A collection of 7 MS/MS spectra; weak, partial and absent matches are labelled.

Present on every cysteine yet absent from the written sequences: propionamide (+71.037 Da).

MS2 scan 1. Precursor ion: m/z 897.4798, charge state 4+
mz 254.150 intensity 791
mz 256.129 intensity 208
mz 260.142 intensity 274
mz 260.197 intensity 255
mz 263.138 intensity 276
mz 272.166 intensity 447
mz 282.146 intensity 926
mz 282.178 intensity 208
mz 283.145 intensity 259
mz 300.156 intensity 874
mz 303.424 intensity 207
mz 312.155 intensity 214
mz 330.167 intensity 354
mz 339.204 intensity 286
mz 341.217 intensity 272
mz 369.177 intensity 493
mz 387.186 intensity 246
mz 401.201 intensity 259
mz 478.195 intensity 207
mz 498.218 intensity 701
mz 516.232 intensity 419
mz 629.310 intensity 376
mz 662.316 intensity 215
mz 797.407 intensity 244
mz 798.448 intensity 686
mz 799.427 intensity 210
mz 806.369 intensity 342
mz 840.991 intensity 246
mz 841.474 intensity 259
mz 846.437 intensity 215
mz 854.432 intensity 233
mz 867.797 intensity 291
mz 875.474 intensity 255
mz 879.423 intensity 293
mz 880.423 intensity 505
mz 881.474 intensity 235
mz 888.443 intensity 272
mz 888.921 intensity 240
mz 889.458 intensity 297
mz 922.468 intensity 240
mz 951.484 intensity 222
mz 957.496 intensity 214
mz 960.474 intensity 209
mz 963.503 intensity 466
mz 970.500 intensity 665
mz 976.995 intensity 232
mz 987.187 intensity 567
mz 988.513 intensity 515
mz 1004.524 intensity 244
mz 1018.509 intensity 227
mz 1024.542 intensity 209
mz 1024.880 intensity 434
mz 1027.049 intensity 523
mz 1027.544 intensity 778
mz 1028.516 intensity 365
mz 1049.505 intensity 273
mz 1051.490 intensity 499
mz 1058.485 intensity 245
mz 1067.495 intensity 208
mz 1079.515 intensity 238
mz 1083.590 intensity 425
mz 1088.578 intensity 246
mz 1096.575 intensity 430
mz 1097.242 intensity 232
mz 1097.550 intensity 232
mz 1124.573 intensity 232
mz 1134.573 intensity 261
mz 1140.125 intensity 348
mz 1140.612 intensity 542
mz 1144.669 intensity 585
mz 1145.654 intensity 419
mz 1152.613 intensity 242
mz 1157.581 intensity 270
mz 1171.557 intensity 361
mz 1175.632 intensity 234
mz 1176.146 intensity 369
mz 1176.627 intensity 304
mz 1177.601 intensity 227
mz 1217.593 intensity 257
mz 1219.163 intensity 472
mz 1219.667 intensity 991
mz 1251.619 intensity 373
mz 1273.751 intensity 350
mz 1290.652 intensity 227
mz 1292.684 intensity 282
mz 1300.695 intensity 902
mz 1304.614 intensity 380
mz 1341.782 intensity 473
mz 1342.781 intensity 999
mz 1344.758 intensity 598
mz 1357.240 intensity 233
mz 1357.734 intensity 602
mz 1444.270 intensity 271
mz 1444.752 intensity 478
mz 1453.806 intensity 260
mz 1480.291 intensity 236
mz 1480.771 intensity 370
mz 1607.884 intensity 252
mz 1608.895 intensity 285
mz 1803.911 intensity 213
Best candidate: [Acetyl]-ASVSELACIYSALILHDDEVTVTEDKINALIK
Match confidence: 0.90
Lower-ranked matches: none
Monoisotopic mass: 3585.8488 Da | From protein: Large ribosomal subunit protein P1 (RPLP1, P05386) | Position in protein: 2-33 | Protein's organism: Homo sapiens
Peak assignments: y2 (260.197) | y10 (1144.669) | y12 (1344.758) | y17^2+ (970.500) | y18^2+ (1027.049) | y19^2+ (1083.590) | y20^2+ (1140.125) | y21^2+ (1175.632) | y22^2+ (1219.163) | y23^2+ (1300.695) | y24^2+ (1357.240) | y25^2+ (1444.270) | y27^3+ (1024.542) | y29^3+ (1096.575) | b3 (300.156) | b4 (387.186) | b5 (516.232) | b6 (629.310) | b3-H2O (282.146) | b4-H2O (369.177) | b5-H2O (498.218) | a3 (272.166) | internal SEL-H2O (312.155) | internal SEL (330.167) | internal SELA (401.201) | y27^3+ isotope (1024.880) | y18^2+ isotope (1027.544) | y22^2+ isotope (1219.667) | y24^2+ isotope (1357.734)

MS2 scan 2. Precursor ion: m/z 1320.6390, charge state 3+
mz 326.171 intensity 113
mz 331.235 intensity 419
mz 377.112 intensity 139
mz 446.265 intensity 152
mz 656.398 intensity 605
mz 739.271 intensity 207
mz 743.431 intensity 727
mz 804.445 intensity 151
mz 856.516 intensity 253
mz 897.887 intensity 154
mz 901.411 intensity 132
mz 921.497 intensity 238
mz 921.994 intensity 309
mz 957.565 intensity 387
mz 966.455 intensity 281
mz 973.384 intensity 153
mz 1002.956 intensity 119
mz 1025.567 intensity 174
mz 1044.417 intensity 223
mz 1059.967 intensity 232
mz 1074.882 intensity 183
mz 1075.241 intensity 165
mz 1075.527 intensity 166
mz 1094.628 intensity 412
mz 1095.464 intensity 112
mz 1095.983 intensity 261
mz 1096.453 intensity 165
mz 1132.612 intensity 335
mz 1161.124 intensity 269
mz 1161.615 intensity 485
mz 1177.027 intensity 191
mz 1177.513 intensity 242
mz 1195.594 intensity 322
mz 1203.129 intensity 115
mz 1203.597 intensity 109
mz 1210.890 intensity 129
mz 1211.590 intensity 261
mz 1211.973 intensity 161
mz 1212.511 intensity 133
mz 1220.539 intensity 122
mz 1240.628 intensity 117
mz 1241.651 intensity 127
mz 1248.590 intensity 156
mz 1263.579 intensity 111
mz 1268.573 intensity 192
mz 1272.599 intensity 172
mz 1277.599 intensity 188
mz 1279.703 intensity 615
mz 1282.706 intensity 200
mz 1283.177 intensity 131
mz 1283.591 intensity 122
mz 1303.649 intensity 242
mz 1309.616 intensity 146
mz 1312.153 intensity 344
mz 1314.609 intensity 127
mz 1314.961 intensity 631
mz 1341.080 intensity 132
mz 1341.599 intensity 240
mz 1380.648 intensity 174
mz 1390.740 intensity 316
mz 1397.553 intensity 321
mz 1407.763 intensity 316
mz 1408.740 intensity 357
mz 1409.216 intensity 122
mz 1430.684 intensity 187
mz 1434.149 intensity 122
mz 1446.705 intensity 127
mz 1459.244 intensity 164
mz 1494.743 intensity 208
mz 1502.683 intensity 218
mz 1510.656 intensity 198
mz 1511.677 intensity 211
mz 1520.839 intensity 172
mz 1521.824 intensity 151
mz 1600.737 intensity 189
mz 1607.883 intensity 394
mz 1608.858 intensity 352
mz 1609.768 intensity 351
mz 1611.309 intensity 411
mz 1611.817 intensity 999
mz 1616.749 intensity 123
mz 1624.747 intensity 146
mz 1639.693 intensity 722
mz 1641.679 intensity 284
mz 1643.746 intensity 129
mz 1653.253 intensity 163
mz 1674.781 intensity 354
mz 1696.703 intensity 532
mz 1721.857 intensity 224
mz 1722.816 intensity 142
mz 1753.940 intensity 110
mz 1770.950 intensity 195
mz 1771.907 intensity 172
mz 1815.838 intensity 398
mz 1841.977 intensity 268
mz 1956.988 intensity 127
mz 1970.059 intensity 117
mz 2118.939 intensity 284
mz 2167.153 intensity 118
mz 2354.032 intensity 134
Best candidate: CSDAAGYPHATHDLEGPPLDAYSIQGQHTISPLDLAK
Match confidence: 0.99
Lower-ranked matches: none
Monoisotopic mass: 3958.8796 Da | From protein: Poly(rC)-binding protein 1 (PCBP1, Q15365) | Position in protein: 201-237 | Protein's organism: Homo sapiens
Peak assignments: y3 (331.235) | y4 (446.265) | y6 (656.398) | y7 (743.431) | y8 (856.516) | y9 (957.565) | y10 (1094.628) | y12 (1279.703) | y13 (1407.763) | y14 (1520.839) | y15 (1607.883) | y15^2+ (804.445) | y16 (1770.950) | y17 (1841.977) | y17^2+ (921.497) | y18 (1956.988) | y20 (2167.153) | y21^2+ (1132.612) | y22^2+ (1161.124) | y30^2+ (1611.309) | b3 (377.112) | b7 (739.271) | b9 (973.384) | b10 (1044.417) | b13 (1397.553) | b14 (1510.656) | b15 (1639.693) | b16 (1696.703) | b20 (2118.939) | b20^2+ (1059.967) | b21^2+ (1095.464) | b22^2+ (1177.027) | b23^2+ (1220.539) | b25^2+ (1341.080) | y13-NH3 (1390.740) | y16-NH3 (1753.940) | b30-NH3^2+ (1600.737) | b31-H2O^2+ (1643.746) | prec-H2O^3+ (1314.609) | prec-NH3^3+ (1314.961) | internal PLD (326.171) | y17^2+ isotope (921.994) | y30^2+ isotope (1611.817)

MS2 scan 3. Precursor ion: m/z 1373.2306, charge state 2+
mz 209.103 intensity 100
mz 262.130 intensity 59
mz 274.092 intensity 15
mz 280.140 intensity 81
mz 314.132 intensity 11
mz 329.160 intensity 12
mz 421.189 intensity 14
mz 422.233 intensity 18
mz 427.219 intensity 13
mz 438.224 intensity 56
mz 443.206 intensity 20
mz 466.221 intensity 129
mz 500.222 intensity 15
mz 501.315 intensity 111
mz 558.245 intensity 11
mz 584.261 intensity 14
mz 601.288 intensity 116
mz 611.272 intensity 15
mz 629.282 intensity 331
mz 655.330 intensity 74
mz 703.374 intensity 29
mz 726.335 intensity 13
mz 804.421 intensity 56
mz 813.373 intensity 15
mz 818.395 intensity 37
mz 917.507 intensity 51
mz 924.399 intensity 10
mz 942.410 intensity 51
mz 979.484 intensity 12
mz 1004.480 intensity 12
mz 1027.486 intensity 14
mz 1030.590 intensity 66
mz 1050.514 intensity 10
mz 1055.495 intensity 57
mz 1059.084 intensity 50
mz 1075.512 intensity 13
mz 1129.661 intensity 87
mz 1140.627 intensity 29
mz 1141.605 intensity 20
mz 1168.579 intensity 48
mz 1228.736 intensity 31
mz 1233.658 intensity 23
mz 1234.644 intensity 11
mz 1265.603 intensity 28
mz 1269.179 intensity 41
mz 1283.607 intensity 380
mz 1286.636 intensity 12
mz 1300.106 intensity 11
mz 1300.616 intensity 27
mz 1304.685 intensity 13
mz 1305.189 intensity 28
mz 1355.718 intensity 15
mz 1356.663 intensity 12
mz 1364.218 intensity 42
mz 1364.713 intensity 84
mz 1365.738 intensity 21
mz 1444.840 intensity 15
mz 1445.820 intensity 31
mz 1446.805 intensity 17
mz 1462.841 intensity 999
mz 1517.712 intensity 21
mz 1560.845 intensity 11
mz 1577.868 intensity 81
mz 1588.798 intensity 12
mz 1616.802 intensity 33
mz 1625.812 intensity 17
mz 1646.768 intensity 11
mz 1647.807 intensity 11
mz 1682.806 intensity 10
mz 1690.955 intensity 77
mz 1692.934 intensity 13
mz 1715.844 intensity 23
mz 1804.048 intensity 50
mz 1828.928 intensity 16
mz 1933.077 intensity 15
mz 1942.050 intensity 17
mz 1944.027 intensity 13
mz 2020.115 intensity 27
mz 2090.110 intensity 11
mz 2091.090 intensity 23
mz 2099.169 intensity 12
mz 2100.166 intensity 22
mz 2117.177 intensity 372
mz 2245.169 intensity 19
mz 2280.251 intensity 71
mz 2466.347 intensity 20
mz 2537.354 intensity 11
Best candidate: HAAWYPSEILDPHVVLLTSDNVIR
Match confidence: 0.99
Lower-ranked matches: none
Monoisotopic mass: 2744.4286 Da | From protein: Nuclear pore complex protein Nup88 (NUP88, Q99567) | Position in protein: 175-198 | Protein's organism: Homo sapiens
Peak assignments: y4 (501.315) | y6 (703.374) | y7 (804.421) | y8 (917.507) | y9 (1030.590) | y10 (1129.661) | y11 (1228.736) | y13 (1462.841) | y14 (1577.868) | y15 (1690.955) | y16 (1804.048) | y17 (1933.077) | y18 (2020.115) | y19 (2117.177) | y19^2+ (1059.084) | y20 (2280.251) | y20^2+ (1140.627) | y21^2+ (1233.658) | y22 (2537.354) | y22^2+ (1269.179) | y23^2+ (1304.685) | b2 (209.103) | b3 (280.140) | b4 (466.221) | b5 (629.282) | b6 (726.335) | b7 (813.373) | b8 (942.410) | b9 (1055.495) | b10 (1168.579) | b11 (1283.607) | b13 (1517.712) | b14 (1616.802) | b15 (1715.844) | b16 (1828.928) | b17 (1942.050) | y13-H2O (1444.840) | y13-NH3 (1445.820) | y14-NH3 (1560.845) | y19-H2O (2099.169) | y19-NH3 (2100.166) | b3-H2O (262.130) | b5-H2O (611.272) | b8-H2O (924.399) | b11-H2O (1265.603) | a4 (438.224) | a5 (601.288) | a14 (1588.798) | prec-H2O^2+ (1364.218) | prec-NH3^2+ (1364.713) | internal AAW (329.160) | internal AWY (421.189) | internal PSEI (427.219) | internal PSEILD (655.330) | y23^2+ isotope (1305.189)

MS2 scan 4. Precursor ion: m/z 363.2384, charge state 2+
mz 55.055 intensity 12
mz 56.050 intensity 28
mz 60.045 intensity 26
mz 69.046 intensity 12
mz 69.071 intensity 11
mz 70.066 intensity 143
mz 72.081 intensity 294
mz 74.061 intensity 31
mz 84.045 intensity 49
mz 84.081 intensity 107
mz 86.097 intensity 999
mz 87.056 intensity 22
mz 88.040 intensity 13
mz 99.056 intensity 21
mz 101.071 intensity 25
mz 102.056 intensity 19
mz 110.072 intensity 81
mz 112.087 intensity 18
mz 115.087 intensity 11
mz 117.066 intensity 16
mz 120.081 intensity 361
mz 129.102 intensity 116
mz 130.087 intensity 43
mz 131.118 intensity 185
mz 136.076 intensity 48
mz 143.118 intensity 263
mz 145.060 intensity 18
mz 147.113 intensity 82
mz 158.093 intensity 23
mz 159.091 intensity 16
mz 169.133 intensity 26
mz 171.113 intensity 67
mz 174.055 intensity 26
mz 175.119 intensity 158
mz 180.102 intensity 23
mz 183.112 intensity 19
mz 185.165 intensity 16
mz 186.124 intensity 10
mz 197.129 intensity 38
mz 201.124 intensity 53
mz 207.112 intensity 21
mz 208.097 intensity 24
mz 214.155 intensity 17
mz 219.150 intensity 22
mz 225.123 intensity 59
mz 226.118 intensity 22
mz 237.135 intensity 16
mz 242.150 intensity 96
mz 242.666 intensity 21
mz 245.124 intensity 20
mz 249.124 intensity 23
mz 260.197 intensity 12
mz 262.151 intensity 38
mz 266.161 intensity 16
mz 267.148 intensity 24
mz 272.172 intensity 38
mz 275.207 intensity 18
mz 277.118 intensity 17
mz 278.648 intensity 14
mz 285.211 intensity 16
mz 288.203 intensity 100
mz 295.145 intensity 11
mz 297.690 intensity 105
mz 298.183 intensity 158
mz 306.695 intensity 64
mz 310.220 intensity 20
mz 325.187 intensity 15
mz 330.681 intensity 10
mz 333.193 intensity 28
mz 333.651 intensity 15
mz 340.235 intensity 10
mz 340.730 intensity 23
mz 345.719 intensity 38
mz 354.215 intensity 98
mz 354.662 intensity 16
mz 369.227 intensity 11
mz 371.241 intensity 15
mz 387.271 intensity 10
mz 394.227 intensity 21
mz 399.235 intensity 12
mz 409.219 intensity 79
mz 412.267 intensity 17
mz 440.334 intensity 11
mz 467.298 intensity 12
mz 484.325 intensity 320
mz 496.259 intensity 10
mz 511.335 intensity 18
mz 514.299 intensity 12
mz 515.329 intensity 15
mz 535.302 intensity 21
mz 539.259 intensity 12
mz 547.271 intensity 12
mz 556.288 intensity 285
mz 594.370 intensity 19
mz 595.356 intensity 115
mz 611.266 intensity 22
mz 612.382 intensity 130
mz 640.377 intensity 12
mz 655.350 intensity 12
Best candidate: AVAPLVR
Match confidence: 0.55
Lower-ranked matches: anything else 0.45
Peak assignments: y1 (175.119) | y3 (387.271) | y4 (484.325) | y4^2+ (242.666) | b2 (171.113) | b3 (242.150) | y1-NH3 (158.093) | y4-NH3 (467.298) | a2 (143.118) | a3 (214.155) | P immonium (70.066) | V immonium (72.081) | L/I immonium (86.097) | R-NH3 immonium (112.087)

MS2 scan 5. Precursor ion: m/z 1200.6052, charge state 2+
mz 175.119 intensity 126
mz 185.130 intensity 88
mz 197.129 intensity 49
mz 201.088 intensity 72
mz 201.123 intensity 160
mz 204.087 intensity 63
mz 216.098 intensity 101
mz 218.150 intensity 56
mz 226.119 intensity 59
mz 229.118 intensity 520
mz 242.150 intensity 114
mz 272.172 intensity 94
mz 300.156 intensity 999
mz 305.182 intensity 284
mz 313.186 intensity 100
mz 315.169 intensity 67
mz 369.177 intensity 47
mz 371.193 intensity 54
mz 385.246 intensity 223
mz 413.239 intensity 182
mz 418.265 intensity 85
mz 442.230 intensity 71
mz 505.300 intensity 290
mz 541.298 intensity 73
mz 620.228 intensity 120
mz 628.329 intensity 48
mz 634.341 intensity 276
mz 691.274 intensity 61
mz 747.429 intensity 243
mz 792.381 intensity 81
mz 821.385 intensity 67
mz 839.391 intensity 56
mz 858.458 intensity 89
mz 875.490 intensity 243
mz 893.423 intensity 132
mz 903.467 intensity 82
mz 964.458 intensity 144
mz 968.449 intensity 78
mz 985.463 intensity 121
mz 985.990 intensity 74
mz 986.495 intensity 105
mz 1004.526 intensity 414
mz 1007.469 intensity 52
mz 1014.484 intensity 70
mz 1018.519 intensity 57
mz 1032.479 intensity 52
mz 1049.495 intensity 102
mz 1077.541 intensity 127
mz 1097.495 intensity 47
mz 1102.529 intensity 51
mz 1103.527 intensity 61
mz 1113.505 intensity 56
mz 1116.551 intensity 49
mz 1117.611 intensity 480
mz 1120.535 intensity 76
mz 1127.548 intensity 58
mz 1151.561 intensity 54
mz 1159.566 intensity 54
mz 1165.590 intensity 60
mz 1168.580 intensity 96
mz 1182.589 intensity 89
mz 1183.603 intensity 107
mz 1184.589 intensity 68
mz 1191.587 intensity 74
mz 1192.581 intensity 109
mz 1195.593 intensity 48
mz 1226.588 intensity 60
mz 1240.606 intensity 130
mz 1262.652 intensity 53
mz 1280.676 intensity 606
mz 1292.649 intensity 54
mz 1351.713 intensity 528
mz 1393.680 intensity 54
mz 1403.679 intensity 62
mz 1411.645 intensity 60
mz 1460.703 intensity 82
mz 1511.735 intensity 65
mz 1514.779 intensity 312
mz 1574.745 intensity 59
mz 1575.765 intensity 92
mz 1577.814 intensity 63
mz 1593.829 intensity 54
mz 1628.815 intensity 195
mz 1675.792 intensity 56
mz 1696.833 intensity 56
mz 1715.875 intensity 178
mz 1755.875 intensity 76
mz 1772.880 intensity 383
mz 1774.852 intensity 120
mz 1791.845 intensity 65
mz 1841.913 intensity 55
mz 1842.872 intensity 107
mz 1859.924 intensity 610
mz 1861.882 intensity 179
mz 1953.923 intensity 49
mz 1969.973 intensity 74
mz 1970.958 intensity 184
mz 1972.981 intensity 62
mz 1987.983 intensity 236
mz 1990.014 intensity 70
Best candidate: VEAIQSGSNYAYLEQLESLSAK
Match confidence: 0.99
Lower-ranked matches: none
Monoisotopic mass: 2399.1856 Da | From protein: Lysine-specific demethylase 5A (KDM5A, P29375) | Position in protein: 1008-1029 | Protein's organism: Homo sapiens
Peak assignments: y2 (218.150) | y3 (305.182) | y4 (418.265) | y5 (505.300) | y6 (634.341) | y7 (747.429) | y8 (875.490) | y9 (1004.526) | y10 (1117.611) | y11 (1280.676) | y12 (1351.713) | y13 (1514.779) | y14 (1628.815) | y15 (1715.875) | y16 (1772.880) | y17 (1859.924) | y18 (1987.983) | b2 (229.118) | b3 (300.156) | b4 (413.239) | b5 (541.298) | b6 (628.329) | b10 (1049.495) | b11 (1120.535) | y8-NH3 (858.458) | y11-H2O (1262.652) | y17-H2O (1841.913) | y17-NH3 (1842.872) | y18-H2O (1969.973) | y18-NH3 (1970.958) | y20-H2O^2+ (1077.541) | b10-NH3 (1032.479) | b11-H2O (1102.529) | a2 (201.123) | a4 (385.246) | prec-H2O^2+ (1191.587) | internal AI (185.130) | internal EA (201.088) | internal QS (216.098) | internal IQ (242.150) | internal AIQ (313.186) | internal LEQ (371.193) | internal EAIQ (442.230) | b11-H2O isotope (1103.527)

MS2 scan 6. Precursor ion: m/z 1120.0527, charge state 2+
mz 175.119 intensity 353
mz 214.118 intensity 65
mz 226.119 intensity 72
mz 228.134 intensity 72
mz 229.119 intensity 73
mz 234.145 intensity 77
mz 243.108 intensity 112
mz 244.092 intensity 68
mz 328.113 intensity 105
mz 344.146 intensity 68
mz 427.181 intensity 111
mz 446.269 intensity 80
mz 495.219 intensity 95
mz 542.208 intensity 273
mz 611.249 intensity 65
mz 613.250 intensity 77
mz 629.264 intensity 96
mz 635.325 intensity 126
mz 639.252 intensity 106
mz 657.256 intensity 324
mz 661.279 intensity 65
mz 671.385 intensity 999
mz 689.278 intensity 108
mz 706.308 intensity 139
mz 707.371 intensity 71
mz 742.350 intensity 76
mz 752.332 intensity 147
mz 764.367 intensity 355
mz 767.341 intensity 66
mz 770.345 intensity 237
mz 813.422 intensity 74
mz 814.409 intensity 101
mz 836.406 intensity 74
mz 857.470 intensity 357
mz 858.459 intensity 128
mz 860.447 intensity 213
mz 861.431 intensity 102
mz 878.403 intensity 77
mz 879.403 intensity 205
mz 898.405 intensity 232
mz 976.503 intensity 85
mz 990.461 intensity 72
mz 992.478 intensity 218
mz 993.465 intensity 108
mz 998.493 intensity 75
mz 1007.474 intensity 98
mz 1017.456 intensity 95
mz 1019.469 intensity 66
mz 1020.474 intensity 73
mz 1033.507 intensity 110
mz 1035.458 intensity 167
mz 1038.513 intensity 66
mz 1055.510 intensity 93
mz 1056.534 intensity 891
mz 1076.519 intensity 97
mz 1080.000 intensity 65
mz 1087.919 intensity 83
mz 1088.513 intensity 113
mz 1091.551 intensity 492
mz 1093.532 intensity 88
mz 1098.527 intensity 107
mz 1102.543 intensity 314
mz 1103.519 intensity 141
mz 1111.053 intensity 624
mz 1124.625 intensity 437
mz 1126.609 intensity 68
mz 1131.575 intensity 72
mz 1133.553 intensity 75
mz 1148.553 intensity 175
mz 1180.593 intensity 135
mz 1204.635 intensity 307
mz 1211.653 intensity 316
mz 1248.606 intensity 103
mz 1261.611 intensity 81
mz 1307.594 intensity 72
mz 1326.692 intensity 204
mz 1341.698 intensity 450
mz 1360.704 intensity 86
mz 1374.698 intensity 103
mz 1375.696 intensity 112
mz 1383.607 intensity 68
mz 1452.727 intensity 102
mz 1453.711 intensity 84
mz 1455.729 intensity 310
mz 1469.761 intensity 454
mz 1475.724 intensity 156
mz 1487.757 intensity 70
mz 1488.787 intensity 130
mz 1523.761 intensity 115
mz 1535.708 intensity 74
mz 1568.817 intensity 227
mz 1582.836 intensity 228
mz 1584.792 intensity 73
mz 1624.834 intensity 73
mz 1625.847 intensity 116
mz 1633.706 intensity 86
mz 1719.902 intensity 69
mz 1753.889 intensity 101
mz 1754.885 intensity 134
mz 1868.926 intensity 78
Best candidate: ENFEHIQHIVIDEAQNFR
Match confidence: 0.99
Lower-ranked matches: none
Monoisotopic mass: 2238.0818 Da | From protein: Schlafen family member 11 (SLFN11, Q7Z7L1) | Position in protein: 657-674 | Protein's organism: Homo sapiens
Peak assignments: y1 (175.119) | y5 (635.325) | y6 (764.367) | y7 (879.403) | y8 (992.478) | y9 (1091.551) | y10 (1204.635) | y11 (1341.698) | y12 (1469.761) | y13 (1582.836) | y14 (1719.902) | y14^2+ (860.447) | y16^2+ (998.493) | y17^2+ (1055.510) | b2 (244.092) | b5 (657.256) | b6 (770.345) | b7 (898.405) | b8 (1035.458) | b9 (1148.553) | b11 (1360.704) | b12 (1475.724) | y12-NH3 (1452.727) | b5-H2O (639.252) | b6-H2O (752.332) | b8-H2O (1017.456) | a5 (629.264) | a6 (742.350) | a8 (1007.474) | prec-H2O^2+ (1111.053)

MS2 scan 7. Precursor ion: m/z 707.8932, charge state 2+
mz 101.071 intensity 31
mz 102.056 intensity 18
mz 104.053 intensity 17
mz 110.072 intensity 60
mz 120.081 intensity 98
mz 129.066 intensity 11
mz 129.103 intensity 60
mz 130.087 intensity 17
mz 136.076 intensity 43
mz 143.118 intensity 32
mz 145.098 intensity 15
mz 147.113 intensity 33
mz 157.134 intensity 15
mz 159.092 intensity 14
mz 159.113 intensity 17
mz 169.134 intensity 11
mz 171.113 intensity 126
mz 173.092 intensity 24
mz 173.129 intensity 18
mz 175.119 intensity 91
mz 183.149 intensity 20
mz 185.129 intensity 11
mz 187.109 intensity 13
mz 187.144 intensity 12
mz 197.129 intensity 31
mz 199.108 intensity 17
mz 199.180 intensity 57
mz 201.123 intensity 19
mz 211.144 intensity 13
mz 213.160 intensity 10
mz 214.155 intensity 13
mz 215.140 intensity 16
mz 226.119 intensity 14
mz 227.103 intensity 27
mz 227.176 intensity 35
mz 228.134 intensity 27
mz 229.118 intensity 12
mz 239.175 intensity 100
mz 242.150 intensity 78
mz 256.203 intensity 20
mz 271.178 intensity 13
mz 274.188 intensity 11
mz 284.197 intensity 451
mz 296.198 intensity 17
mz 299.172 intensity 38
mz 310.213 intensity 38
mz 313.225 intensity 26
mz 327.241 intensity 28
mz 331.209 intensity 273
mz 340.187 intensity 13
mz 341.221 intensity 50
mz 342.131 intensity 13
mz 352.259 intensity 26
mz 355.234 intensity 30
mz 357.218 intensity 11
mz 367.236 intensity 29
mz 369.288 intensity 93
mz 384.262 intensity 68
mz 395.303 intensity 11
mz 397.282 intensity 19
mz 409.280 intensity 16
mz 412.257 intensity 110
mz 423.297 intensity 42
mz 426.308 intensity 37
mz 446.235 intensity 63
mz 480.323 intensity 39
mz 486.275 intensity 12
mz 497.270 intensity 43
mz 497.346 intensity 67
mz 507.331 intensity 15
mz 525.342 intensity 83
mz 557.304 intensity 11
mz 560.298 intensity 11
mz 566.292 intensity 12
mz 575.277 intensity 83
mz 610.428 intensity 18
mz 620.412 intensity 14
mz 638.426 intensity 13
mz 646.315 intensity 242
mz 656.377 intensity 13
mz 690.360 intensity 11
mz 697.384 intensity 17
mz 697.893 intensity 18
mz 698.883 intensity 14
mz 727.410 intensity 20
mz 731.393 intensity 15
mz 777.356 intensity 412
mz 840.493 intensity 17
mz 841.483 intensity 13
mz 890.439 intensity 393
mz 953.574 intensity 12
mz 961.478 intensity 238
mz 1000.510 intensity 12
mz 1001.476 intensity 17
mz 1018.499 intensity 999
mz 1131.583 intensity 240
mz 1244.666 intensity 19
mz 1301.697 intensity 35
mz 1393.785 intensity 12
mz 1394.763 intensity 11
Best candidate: LGLLGALMAEDGVR
Match confidence: 0.99
Lower-ranked matches: none
Monoisotopic mass: 1413.7650 Da | From protein: Sentrin-specific protease 3 (SENP3, Q9H4L4) | Position in protein: 197-210 | Protein's organism: Homo sapiens
Peak assignments: y1 (175.119) | y2 (274.188) | y3 (331.209) | y4 (446.235) | y5 (575.277) | y6 (646.315) | y7 (777.356) | y8 (890.439) | y9 (961.478) | y10 (1018.499) | y11 (1131.583) | y11^2+ (566.292) | y12 (1244.666) | y13 (1301.697) | b2 (171.113) | b3 (284.197) | b4 (397.282) | b6 (525.342) | b7 (638.426) | y10-NH3 (1001.476) | b6-H2O (507.331) | b7-H2O (620.412) | a2 (143.118) | a3 (256.203) | a4 (369.288) | a6 (497.346) | a7 (610.428) | prec-H2O^2+ (698.883) | internal GA-CO (101.071) | internal GA (129.066) | internal AL-CO (157.134) | internal AL (185.129) | internal LL-CO (199.180) | internal LL (227.176) | internal LGA (242.150) | internal GLLG (341.221) | internal LLGA (355.234) | E immonium (102.056) | M immonium (104.053)

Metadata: Taxon: Homo sapiens. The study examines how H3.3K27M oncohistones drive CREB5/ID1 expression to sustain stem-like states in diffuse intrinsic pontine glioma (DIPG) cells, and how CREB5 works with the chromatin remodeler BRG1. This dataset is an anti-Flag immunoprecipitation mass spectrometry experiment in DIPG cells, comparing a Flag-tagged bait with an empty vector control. The proteins underwent trypsin digestion. Instrument used: Q Exactive HF. Fragmentation used: HCD.